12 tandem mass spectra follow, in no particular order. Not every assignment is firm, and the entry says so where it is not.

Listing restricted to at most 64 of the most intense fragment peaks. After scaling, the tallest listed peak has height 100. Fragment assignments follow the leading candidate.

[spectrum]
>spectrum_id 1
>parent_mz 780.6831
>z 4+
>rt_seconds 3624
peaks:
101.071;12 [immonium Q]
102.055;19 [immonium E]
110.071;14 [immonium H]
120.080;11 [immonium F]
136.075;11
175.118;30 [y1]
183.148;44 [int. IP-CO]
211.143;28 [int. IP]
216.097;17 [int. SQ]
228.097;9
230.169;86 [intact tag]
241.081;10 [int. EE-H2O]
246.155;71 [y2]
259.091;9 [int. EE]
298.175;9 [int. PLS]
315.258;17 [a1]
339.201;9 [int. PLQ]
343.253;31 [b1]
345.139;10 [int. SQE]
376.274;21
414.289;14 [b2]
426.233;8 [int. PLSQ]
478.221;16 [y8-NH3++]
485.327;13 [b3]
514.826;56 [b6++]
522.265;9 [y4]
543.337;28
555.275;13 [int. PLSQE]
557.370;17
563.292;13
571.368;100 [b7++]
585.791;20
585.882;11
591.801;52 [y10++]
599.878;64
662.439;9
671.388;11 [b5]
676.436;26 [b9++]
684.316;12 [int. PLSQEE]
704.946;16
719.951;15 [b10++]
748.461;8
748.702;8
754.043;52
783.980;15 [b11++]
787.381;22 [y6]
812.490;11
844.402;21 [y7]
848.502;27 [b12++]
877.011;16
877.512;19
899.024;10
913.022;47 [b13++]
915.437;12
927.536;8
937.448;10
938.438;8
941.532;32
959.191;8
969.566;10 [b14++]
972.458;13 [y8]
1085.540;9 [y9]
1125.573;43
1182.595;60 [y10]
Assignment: [TMT6plex]-IAAGEK[TMT6plex]IPLSQEEIPLQGH[Carbamidomethyl]AFEAR [favoured, 70%] / something unlisted [outside chance, 30%]

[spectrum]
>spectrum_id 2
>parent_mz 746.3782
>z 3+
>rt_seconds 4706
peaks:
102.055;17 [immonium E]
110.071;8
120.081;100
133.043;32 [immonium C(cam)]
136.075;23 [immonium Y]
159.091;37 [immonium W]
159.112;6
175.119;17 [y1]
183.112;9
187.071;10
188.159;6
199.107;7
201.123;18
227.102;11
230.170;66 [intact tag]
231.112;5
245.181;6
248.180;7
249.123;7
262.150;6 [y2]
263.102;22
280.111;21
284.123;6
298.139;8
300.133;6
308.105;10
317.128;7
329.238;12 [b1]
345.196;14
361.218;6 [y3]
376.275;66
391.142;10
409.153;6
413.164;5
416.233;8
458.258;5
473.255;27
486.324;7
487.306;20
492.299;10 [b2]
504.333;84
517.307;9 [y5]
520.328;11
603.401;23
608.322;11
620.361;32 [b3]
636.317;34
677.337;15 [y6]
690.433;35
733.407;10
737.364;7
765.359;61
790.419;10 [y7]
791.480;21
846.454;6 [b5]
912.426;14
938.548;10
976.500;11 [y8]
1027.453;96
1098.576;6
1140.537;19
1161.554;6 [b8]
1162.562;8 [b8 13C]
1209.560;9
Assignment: [TMT6plex]-VYQPEGEEVWLC[Carbamidomethyl]GVVSR as its M+1 isotope [secure, 99%]

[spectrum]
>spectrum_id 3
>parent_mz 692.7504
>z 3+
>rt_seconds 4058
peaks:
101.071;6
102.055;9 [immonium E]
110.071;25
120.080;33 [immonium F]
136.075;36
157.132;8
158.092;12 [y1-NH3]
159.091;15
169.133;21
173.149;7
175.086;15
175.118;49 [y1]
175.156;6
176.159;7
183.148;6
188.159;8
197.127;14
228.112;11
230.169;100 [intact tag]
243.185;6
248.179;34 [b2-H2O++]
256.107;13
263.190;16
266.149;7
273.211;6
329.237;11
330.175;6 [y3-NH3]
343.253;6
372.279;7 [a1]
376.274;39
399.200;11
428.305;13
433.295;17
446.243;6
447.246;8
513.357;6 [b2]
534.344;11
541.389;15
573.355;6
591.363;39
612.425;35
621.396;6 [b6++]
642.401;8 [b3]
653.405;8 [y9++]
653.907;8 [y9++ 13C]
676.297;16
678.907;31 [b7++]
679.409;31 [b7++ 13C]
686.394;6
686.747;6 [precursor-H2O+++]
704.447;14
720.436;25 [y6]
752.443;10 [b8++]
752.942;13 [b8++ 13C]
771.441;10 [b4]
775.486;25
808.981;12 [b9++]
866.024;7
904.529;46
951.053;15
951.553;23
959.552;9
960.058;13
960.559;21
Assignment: [TMT6plex]-K[Acetyl]IEEIK[TMT6plex]DFLLTAR [probable, 85%] / something unlisted [outside chance, 15%]
Error: -4.9 ppm

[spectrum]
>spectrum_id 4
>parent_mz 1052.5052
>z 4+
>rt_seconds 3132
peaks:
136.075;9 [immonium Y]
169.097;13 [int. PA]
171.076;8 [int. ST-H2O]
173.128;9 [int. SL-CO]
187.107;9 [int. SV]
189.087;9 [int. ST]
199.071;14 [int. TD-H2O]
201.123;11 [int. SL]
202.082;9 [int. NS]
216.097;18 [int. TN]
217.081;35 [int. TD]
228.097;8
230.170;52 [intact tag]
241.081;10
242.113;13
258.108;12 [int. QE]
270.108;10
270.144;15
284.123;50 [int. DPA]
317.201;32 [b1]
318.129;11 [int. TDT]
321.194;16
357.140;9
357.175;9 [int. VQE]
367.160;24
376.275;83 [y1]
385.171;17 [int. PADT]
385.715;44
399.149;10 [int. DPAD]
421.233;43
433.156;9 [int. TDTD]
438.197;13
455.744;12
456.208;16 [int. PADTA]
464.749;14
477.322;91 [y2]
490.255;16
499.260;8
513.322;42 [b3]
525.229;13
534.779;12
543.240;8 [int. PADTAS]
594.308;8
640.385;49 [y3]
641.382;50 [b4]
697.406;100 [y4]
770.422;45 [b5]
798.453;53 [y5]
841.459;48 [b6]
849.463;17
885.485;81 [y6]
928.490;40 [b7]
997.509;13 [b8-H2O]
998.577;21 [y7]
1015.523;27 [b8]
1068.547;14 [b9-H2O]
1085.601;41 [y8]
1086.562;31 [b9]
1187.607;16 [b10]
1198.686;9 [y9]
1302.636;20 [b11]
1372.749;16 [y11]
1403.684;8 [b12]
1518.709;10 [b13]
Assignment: [TMT6plex]-SPVQEASSATDTDTNSQEDPADTASVSSLSLSTGYTK[TMT6plex] as its M+1 isotope [probable, 90%] / [TMT6plex]-SPVQEASSATDTDTN[Deamidated]SQEDPADTASVSSLSLSTGYTK[TMT6plex] [outside chance, 5%]
The 1 Da shift has two readings: isotope or deamidation.

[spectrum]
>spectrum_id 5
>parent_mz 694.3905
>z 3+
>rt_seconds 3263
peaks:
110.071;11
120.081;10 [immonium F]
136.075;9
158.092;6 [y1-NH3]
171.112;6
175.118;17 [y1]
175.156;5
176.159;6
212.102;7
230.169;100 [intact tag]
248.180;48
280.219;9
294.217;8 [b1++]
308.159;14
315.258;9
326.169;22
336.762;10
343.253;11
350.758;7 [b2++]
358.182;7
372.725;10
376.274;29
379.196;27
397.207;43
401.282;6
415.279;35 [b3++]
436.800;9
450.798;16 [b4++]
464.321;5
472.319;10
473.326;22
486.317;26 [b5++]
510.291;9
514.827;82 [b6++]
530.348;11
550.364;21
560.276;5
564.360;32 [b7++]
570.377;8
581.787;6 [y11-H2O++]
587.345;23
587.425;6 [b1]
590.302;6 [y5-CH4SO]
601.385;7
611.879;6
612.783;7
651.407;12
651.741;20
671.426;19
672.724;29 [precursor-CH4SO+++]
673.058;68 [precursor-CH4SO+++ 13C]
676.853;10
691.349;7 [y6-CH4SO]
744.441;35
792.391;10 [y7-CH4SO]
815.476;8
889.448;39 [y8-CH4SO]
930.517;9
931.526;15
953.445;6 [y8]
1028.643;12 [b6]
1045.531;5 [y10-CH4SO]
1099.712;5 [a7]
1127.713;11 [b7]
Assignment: [TMT6plex]-K[TMT6plex]IEAAGVPTTGQFM[Oxidation]R as its M+1 isotope [probable, 95%]

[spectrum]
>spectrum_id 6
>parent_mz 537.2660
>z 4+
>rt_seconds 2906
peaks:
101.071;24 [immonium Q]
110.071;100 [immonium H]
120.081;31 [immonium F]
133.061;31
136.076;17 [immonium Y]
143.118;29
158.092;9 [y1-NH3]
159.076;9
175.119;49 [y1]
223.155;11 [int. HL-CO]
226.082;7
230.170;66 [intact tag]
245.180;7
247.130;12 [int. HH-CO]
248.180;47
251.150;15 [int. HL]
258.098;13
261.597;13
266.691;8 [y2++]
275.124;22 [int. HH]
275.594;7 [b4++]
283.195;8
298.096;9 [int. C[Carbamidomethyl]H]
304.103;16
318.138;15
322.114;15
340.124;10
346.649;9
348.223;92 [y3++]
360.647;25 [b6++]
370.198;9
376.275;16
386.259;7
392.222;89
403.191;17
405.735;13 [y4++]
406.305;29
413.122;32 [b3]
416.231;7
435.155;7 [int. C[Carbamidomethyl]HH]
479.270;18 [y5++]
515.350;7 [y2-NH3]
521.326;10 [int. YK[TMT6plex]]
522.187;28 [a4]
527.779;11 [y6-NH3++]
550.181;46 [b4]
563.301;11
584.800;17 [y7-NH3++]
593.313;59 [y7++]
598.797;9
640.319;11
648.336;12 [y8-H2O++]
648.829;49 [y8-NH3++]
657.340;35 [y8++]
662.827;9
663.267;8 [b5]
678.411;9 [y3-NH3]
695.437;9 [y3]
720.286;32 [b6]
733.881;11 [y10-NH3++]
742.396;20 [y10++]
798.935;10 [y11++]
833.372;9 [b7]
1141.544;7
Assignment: DC[Carbamidomethyl]HHLGIQNNFDYK[TMT6plex]R [secure, 99%]
Error: -1.3 ppm

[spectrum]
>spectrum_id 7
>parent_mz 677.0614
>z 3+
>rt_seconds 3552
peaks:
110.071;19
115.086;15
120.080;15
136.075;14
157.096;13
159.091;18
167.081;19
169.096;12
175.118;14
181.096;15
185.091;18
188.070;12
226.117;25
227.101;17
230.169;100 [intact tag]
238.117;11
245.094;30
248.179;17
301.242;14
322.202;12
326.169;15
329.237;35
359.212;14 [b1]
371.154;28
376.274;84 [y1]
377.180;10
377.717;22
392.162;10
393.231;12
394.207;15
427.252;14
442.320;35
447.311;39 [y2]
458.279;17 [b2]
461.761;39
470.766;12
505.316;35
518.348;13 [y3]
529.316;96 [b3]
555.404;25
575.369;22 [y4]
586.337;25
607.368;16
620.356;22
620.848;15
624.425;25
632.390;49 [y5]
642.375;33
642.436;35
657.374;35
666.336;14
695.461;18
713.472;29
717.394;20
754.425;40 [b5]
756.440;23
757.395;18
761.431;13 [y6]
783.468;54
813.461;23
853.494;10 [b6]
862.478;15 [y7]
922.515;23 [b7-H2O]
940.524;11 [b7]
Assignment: [TMT6plex]-EVAPQVSLLTEGGAAK[TMT6plex] as its M+1 isotope [secure, 99%]

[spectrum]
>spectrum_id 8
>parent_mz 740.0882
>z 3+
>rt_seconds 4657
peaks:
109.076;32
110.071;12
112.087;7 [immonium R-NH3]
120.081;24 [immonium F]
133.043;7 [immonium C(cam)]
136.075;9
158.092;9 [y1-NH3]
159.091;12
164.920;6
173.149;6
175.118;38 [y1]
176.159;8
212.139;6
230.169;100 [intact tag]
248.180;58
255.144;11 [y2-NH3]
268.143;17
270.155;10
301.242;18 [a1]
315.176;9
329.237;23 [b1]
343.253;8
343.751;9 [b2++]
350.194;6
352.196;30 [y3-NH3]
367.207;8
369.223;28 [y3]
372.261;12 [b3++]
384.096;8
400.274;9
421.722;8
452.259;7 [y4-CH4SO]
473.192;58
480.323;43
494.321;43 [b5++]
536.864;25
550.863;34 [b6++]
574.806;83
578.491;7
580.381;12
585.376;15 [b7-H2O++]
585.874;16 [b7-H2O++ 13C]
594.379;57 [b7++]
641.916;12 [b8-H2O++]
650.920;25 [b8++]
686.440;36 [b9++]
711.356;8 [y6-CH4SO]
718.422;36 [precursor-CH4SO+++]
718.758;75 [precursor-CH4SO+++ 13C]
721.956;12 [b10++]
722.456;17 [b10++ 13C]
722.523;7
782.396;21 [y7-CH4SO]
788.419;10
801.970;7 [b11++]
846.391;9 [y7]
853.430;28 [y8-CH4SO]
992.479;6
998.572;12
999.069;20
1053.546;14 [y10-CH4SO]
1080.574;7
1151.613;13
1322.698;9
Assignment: [TMT6plex]-VK[TMT6plex]GPFLSLAAC[Carbamidomethyl]VM[Oxidation]PPR as its M+1 isotope [secure, 99%]

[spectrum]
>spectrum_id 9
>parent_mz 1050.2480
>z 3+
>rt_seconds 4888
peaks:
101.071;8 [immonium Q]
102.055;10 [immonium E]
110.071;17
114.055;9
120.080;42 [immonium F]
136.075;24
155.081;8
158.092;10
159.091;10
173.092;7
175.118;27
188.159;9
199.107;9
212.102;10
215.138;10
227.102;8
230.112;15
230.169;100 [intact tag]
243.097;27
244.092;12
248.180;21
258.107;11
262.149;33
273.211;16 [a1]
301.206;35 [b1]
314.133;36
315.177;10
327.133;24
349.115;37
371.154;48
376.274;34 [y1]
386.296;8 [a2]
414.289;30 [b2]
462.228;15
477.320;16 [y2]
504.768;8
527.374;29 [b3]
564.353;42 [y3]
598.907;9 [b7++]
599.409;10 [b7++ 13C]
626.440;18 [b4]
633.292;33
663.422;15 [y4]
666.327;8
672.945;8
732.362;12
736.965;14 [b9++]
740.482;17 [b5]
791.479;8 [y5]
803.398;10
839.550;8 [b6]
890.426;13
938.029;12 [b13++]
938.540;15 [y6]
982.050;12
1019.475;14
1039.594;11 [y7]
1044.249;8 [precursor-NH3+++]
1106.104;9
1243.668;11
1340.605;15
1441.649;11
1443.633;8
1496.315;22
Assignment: [TMT6plex]-ALLVNVK[TMT6plex]FEGSEESFTFQVSTK[TMT6plex] as its M+1 isotope [outside chance, 35%] / something unlisted [favoured, 65%]

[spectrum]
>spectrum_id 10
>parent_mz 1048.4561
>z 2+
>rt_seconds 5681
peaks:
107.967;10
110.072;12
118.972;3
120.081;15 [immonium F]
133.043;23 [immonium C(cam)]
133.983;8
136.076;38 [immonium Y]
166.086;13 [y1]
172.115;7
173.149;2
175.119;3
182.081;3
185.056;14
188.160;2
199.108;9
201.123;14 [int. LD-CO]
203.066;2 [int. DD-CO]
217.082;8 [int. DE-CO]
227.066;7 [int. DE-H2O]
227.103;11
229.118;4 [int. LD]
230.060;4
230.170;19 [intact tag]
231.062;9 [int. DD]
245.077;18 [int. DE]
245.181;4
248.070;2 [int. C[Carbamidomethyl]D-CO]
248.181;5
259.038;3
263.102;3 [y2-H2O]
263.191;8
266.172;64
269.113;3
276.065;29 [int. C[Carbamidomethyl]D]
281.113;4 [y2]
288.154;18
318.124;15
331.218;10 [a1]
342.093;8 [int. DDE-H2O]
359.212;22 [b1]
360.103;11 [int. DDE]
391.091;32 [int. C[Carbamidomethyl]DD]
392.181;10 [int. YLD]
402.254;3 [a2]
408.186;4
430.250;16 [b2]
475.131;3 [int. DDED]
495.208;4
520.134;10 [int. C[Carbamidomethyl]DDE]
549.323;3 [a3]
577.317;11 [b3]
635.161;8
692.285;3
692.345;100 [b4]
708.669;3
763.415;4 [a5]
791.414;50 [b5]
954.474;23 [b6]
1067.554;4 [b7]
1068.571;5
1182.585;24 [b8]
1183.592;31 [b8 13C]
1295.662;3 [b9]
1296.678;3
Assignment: [TMT6plex]-EAFDVYLDIC[Carbamidomethyl]DDEDF as its M+1 isotope [secure, 99%]

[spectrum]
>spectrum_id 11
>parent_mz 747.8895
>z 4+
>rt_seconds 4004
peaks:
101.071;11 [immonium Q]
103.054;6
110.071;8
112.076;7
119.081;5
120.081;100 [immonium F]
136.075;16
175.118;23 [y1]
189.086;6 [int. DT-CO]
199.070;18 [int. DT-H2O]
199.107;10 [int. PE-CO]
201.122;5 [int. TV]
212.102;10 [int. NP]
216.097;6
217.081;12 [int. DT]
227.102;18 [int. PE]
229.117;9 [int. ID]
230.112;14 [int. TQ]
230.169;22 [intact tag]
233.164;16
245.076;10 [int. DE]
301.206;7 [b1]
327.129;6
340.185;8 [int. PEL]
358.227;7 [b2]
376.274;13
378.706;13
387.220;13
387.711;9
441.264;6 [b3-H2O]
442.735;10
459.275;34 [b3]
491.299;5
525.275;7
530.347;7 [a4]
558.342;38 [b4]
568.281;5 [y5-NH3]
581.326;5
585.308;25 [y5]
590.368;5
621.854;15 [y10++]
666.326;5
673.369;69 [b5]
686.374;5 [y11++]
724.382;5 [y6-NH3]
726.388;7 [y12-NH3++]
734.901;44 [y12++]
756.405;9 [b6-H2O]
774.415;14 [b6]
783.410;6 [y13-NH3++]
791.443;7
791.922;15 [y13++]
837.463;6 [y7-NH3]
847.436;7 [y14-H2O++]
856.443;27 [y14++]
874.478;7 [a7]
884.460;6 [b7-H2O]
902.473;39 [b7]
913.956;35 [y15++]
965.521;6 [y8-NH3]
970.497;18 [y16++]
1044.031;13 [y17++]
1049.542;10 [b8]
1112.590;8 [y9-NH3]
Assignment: [TMT6plex]-AGTVDTQFIDENPELFQLRPAQNR [secure, 99%]
Error: -0.5 ppm

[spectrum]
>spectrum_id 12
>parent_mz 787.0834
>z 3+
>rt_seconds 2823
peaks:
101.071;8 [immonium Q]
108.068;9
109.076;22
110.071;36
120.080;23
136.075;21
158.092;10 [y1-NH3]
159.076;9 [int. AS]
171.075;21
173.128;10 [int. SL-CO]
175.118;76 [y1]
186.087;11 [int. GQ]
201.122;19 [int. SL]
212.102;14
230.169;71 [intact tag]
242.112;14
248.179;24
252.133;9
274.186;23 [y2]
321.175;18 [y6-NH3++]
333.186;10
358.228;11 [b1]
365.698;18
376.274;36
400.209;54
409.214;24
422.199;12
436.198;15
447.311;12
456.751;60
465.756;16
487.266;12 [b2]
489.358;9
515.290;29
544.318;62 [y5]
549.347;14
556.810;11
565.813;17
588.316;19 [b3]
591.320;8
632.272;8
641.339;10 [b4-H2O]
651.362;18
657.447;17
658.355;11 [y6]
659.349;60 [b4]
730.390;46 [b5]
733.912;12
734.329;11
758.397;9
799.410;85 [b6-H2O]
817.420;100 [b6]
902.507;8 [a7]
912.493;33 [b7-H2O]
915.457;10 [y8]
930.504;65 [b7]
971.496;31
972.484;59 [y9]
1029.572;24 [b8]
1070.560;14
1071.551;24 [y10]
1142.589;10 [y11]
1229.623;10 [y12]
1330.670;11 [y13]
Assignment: [TMT6plex]-QETAASLVTSAVGQQ[Deamidated]NGNVVR [uncertain, 45%] / [TMT6plex]-QETAASLVTSAVGQ[Deamidated]QNGNVVR [outside chance, 35%] / [TMT6plex]-QETAASLVTSAVGQQN[Deamidated]GNVVR [outside chance, 20%]
Too few site-determining ions to place the modification firmly.

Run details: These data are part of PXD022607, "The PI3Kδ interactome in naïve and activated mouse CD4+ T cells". The sample was prepared from Mus musculus. Experimental condition: material: CD4+ T cell blasts; extract: streptavidin affinity purification; mixed: p110δ-AviTag vs control pull-down, unstimulated vs TCR-stimulated. The digestion used trypsin. Which instrument and fragmentation? Q Exactive Plus and HCD.